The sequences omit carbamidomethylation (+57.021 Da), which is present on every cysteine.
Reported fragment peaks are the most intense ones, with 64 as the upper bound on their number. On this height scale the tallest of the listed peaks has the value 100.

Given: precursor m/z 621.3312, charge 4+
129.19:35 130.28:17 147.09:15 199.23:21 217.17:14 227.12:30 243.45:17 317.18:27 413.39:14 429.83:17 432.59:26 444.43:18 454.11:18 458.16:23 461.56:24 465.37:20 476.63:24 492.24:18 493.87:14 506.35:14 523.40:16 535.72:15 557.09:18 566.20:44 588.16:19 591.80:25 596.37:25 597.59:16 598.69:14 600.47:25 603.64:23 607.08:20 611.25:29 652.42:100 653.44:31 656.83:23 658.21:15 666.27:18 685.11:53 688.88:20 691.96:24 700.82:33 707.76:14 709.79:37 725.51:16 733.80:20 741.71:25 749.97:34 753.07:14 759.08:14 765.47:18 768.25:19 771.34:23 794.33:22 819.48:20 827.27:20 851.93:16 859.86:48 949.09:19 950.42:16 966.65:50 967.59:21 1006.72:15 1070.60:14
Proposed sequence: KLKPEEYQGGVTSVSNLGMFGIK 0.99
Modifications: none; Formula: C111H180N28O34S; Matched intensity: 37%; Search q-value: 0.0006
Matched peaks: y1-18 (129.19); y1 (147.09); y3 (317.18); b10^2+ (566.20); b5 (596.37); y6 (652.42); y6 13C (653.44); b12^2+ (666.27); b13^2+ (709.79); b6 (725.51); y15^2+ (733.80); b14-18^2+ (749.97); b14^2+ (759.08); y7 (765.47); b16^2+ (859.86); y9 (966.65); y9 13C (967.59)

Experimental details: The sample was obtained from Methylorubrum extorquens PA1. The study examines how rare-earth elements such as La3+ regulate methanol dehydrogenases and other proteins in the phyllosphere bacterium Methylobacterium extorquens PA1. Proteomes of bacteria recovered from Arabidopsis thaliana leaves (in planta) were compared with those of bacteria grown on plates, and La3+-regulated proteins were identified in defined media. Experimental condition: strain: PA1; material: bacterial cells. Proteins were digested with trypsin. These are HCD spectra acquired on Orbitrap Fusion. MS2 resolution: low (0.5 m/z tolerance).